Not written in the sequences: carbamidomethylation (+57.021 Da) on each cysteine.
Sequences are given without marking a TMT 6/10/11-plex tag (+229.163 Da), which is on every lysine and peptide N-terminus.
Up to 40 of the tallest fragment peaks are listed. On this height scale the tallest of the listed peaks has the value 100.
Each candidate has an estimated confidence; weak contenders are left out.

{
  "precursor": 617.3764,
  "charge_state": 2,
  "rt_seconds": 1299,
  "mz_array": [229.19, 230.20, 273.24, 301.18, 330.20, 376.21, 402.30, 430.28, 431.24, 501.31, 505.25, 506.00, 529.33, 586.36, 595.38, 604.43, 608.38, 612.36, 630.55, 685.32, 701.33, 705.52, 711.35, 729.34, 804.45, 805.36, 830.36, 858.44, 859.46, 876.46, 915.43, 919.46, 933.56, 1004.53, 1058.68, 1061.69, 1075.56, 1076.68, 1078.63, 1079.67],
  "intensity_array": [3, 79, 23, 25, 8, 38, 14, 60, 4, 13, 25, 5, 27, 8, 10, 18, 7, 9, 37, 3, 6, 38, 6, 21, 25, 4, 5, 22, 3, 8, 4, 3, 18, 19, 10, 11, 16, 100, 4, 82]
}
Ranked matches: {"EVATVEK": 0.40, "EAVTVEK": 0.35}
Two adjacent residues could be the other way round.
Assignments for the leading candidate: a2 430.28; y4 705.52; y1 376.21; b4 630.55; b3 529.33; y2 505.25; b6 858.44; b5 729.34; y3 604.43; a3 501.31; b4-H2O 612.36; y3-H2O 586.36; precursor-H2O 2+ 608.38; b5-H2O 711.35; a5 701.33; a6 830.36; b6 isotope 859.46

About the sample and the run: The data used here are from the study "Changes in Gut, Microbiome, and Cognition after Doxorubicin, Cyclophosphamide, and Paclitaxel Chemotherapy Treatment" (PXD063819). The biological source of the sample is Mus musculus. Proteolytic enzyme: trypsin. Spectra from Orbitrap Eclipse. The fragment scans are low resolution (about ±0.5 m/z).